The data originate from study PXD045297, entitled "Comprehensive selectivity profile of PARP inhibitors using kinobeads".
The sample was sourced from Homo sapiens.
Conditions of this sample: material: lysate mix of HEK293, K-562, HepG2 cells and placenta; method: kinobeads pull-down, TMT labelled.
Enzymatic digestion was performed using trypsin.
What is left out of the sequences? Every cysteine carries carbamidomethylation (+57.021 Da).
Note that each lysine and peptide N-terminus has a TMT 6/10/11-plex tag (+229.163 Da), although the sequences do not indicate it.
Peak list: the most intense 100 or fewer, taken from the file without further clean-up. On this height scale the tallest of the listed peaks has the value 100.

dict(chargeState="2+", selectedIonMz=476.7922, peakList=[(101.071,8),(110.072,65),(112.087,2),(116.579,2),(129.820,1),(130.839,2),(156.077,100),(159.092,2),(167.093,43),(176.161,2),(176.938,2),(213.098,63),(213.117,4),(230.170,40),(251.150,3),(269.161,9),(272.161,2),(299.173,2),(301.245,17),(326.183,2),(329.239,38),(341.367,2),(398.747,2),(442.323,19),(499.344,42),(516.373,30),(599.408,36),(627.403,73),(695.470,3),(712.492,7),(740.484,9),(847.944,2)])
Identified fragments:
- y2, 213.098
- y3, 326.183
- b1, 329.239
- b2, 442.323
- b3, 499.344
- b4, 627.403
- b5, 740.484
- a1, 301.245
- a4, 599.408
- a5, 712.492
- int LH, 251.150
- int LGQ, 299.173
- Q immonium, 101.071
- H immonium, 110.072
- tag ion, 230.170
Shortlist:
1) VLGQLHG, 95%
Modifications: only the fixed ones
Error: -0.6 ppm
Matched intensity: 67%
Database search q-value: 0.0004
Neutral mass: 951.570 Da
Specificity: one end was not made by the enzyme